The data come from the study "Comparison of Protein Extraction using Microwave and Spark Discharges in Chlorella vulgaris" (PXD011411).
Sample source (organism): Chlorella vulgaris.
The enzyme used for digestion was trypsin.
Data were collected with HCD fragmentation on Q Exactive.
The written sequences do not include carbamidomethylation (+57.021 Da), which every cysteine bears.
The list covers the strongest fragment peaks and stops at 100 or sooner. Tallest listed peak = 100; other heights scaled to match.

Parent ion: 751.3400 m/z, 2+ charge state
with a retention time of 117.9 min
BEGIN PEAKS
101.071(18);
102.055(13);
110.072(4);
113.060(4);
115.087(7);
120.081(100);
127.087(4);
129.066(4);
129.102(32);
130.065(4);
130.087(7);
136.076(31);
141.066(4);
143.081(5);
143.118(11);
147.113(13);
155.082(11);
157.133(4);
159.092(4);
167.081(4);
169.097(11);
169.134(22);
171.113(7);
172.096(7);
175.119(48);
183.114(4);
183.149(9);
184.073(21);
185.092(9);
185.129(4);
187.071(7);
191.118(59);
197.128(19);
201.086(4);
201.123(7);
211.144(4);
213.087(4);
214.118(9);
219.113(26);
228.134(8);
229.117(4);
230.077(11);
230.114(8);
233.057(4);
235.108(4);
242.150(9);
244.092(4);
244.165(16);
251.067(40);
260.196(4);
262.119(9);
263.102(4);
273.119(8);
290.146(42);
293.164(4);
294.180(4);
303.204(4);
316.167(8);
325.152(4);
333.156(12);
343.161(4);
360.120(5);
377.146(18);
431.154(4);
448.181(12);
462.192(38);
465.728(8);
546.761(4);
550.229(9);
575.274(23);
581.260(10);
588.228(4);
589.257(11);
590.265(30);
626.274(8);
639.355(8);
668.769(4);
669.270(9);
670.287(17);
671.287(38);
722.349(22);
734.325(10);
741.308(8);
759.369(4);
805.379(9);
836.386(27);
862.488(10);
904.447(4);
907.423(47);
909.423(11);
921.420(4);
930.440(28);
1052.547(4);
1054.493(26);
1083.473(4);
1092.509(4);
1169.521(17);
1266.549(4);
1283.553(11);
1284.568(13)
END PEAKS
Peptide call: AFNDFANFIGDDR (confident)
Modifications: none
Molecular formula: C67H92N18O22
Precursor error: +1.4 ppm
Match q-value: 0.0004
From protein: PPIase cyclophilin-type domain-containing protein (D9Q98_002281, A0A9D4TW85)
Organism: Chlorella vulgaris
Measured neutral mass: 1500.665 Da
Ion assignments: Imm-F (120.081) | a2 (191.118) | y1 (175.119) | y8 (907.423) | y2 (290.146) | y4 (462.192) | y7 (836.386) | y9 (1054.493) | b2 (219.113) | y5 (575.274) | y6 (722.349) | internal-FND (377.146) | y10 (1169.521) | b4 (448.181) | b3 (333.156) | y11 (1283.553) | internal-ND (230.077) | internal-IG-CO (143.118) | internal-FN (262.119) | y2-NH3 (273.119) | internal-IG (171.113) | y11-NH3 (1266.549) | internal-DF-CO (235.108) | b4-NH3 (431.154) | internal-DF (263.102)